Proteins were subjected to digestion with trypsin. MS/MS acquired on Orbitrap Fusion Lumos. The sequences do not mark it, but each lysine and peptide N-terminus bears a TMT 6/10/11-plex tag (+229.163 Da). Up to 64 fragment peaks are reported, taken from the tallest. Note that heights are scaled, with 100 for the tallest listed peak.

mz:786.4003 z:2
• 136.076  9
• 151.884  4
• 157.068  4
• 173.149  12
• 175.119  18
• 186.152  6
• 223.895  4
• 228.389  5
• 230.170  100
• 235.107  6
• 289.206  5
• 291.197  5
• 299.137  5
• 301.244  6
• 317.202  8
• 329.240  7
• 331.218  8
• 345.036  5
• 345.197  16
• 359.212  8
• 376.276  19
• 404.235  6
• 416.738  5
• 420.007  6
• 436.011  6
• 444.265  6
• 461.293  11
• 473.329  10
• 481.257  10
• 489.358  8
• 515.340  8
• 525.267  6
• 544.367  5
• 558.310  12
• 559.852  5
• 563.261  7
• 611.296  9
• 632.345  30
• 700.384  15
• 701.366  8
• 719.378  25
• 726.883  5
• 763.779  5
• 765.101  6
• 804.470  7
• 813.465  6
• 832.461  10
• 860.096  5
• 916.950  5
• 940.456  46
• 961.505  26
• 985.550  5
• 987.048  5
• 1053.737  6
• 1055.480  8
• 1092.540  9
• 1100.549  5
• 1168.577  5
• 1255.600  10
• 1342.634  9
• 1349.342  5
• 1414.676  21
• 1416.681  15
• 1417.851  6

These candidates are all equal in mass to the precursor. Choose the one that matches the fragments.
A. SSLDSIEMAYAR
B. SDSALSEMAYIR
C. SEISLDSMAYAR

Option A.

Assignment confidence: 0.99
Explained peaks: y1 175.119, y5 611.296, y8 940.456, y9 1055.480, y10 1168.577, y11 1255.600, b1 317.202, b2 404.235, b4 632.345, b5 719.378, b6 832.461, b7 961.505, b8 1092.540, b5-H2O 701.366, a1 289.206, a6 804.470, Imm-Y 136.076, cleaved tag 230.170